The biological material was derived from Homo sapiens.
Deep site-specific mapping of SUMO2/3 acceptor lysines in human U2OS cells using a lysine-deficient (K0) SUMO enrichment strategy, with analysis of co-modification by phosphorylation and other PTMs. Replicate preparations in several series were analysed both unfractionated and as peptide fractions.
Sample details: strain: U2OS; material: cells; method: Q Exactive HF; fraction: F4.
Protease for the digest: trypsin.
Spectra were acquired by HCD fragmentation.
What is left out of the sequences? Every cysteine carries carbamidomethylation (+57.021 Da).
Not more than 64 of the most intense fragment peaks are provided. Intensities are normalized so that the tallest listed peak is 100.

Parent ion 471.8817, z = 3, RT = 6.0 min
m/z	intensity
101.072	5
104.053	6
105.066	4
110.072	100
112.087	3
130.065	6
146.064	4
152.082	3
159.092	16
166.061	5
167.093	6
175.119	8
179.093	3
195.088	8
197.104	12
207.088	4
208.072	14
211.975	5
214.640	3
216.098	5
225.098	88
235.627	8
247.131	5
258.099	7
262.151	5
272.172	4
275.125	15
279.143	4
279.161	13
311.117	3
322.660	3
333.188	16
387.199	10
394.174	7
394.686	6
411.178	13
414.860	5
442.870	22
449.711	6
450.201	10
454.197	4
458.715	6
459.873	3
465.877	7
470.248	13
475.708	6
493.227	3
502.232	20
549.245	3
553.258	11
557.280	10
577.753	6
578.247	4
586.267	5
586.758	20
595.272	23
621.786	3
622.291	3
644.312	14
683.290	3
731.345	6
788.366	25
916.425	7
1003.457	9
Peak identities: 175.119 = y1, 262.151 = y2, 333.188 = y3, 470.248 = y4, 235.627 = y4²⁺, 557.280 = y5, 279.143 = y5²⁺, 644.312 = y6, 322.660 = y6²⁺, 731.345 = y7, 788.366 = y8, 394.686 = y8²⁺, 916.425 = y9, 458.715 = y9²⁺, 1003.457 = y10, 502.232 = y10²⁺, 595.272 = y11²⁺, 442.870 = y12³⁺, 225.098 = b2, 411.178 = b3, 683.290 = b6, 449.711 = y9-H2O²⁺, 450.201 = y9-NH3²⁺, 493.227 = y10-H2O²⁺, 586.267 = y11-H2O²⁺, 586.758 = y11-NH3²⁺, 207.088 = b2-H2O, 197.104 = a2, 465.877 = precursor-H2O³⁺, 216.098 = internal SQ, 101.072 = immonium Q, 110.072 = immonium H, 112.087 = immonium R-NH3, 159.092 = immonium W
Best match: SHWSQGSSSHASR
ID confidence: 0.99
Elemental formula: C57H84N22O21
Monoisotopic mass: 1412.6181 Da
Mass error: +3.6 ppm
Source protein: E3 ubiquitin-protein ligase Arkadia (RNF111, Q6ZNA4)
Protein's organism: Homo sapiens
Neutral mass: 1412.623 Da